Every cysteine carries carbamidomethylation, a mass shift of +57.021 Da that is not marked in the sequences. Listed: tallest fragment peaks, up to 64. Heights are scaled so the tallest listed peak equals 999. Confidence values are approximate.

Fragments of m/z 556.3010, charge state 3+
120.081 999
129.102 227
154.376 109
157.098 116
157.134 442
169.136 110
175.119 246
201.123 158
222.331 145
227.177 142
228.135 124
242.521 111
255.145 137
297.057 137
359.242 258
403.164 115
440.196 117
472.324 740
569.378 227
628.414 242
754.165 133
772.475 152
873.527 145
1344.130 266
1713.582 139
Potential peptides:
1. VGFQFSGATGSGVLIAR - strong
Formula: C75H119N21O22
Calculated monoisotopic mass: 1665.8839 Da
Cleavages seen: 7 of 16
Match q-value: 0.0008
Source protein: Ysc84 actin-binding domain-containing protein (BJF96_g4041, A0A2J8C6X9)
Location: 310-326
Protein's organism: Verticillium dahliae
Measured neutral mass: 1665.881 Da
Order taken from the database: V1-G2, F3-A8, G10-S11, G12-V13, I15-A16
Peak labels: 120.081: imm(F), 472.324: y4, 359.242: y3, 175.119: y1, 628.414: y6, 129.102: a2, 772.475: y8, 873.527: y9, 227.177: LI internal, 157.098: b2

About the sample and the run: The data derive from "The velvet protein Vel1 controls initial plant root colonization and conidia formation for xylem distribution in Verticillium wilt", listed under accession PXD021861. Source organism: Verticillium dahliae JR2. Experimental condition: strain: JR2; material: mycelium; medium: potato dextrose medium; time: 72 h growth; extract: GFP-Trap affinity pull-down. Enzyme: trypsin. The experiment used Q Exactive HF as its mass spectrometer. Fragment peaks have been charge-reduced to 1+ wherever their charge could be determined.